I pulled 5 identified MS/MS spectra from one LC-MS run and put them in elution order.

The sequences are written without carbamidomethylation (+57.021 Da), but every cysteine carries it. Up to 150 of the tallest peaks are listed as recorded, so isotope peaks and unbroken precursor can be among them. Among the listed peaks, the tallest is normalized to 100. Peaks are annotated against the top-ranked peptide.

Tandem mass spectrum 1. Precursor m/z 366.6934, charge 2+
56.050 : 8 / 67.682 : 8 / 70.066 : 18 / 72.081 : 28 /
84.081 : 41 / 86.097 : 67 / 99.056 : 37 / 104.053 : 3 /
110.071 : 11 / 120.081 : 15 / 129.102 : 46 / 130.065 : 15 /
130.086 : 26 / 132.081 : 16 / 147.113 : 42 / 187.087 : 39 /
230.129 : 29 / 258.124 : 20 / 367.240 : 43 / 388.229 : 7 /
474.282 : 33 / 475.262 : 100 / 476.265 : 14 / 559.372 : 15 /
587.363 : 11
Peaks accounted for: y4 (388.229); y5 (475.262); b2 (258.124); a2 (230.129); immonium V (72.081); y5+i (476.265)
Ranking:
1) AWSGVGR (fairly high)
Chemical formula: C32H49N11O9 | Calculated monoisotopic mass: 731.3715 Da

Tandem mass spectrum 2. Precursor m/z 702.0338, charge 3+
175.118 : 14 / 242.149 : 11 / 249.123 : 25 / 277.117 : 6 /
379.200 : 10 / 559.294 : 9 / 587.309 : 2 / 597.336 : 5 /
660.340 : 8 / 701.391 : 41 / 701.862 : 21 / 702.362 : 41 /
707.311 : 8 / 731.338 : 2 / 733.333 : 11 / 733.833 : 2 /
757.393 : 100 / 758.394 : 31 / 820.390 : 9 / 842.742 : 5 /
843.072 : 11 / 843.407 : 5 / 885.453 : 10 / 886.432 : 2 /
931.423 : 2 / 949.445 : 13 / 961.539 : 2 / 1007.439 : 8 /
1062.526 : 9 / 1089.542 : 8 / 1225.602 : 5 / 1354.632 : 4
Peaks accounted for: y1 (175.118); y5 (559.294); y6 (660.340); y7 (757.393); y7²⁺ (379.200); y8 (885.453); y10 (1089.542); b2 (242.149); y7+i (758.394)
Ranking:
1) LQAQYLANLGFQPTGAQQR (fairly high)
Chemical formula: C93H146N28O28 | Calculated monoisotopic mass: 2103.0861 Da

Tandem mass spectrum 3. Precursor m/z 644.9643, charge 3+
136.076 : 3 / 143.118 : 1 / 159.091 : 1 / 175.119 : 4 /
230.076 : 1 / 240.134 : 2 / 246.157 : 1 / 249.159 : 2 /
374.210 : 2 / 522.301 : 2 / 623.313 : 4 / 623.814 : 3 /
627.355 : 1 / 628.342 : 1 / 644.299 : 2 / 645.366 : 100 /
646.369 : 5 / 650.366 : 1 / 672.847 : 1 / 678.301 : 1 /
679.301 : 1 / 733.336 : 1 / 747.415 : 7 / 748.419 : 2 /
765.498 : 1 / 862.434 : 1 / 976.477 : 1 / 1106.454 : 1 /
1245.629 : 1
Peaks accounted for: y1 (175.119); y2 (246.157); y4 (522.301); y5 (650.366); y6 (747.415); y6²⁺ (374.210); y7 (862.434); y8 (976.477); a2 (249.159); internal ND (230.076); immonium Y (136.076); y6+i (748.419)
Ranking:
1) IYSAEDMFNDPQYLAR (fairly high)
Chemical formula: C86H125N21O28S | Calculated monoisotopic mass: 1931.8724 Da

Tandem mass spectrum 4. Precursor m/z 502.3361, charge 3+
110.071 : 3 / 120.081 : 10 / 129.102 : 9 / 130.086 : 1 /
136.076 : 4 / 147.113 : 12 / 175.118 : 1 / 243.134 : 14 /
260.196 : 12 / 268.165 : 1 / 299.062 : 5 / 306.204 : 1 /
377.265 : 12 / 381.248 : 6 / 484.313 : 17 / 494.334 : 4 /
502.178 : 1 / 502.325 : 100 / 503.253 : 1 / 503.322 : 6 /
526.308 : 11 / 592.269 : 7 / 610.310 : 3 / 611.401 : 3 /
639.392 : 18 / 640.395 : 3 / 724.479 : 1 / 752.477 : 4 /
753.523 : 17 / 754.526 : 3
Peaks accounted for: y1 (147.113); y2 (260.196); y7 (753.523); y7²⁺ (377.265); b5 (526.308); b6 (639.392); b7 (752.477); y1-H2O (129.102); y1-NH3 (130.086); b2-NH3²⁺ (120.081); a6 (611.401); a7 (724.479); internal LPG (268.165); internal GILP (381.248); internal PGLLI (494.334); b6+i (640.395); y7+i (754.526)
Ranking:
1) VRVNGILPGLLILK (fairly high)
Chemical formula: C71H129N19O16 | Calculated monoisotopic mass: 1503.9865 Da

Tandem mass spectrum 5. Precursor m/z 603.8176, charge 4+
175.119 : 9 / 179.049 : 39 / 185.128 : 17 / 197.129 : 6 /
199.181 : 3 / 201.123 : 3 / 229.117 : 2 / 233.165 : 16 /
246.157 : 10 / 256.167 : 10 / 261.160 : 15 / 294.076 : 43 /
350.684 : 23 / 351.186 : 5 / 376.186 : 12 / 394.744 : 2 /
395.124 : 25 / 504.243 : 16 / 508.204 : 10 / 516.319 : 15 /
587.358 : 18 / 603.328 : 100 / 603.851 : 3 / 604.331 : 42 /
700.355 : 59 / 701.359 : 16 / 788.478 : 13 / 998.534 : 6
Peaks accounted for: y1 (175.119); y2 (246.157); y4 (504.243); y6 (700.355); y6²⁺ (350.684); y10 (998.534); b2 (229.117); b3 (376.186); a2 (201.123); internal AAI (256.167); y6²⁺+i (351.186); y6+i (701.359)
Ranking:
1) EVFLIEEPMAAAIGAGLPVEEAR (fairly high)
Chemical formula: C108H174N26O34S | Calculated monoisotopic mass: 2411.2406 Da

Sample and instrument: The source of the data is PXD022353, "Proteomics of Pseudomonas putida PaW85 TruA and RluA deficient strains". The analysed material came from Pseudomonas putida KT2440. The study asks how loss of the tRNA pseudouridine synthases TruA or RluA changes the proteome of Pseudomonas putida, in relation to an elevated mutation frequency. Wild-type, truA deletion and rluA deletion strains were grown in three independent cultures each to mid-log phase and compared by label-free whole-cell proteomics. Digest: trypsin. Data were collected on LTQ Orbitrap XL.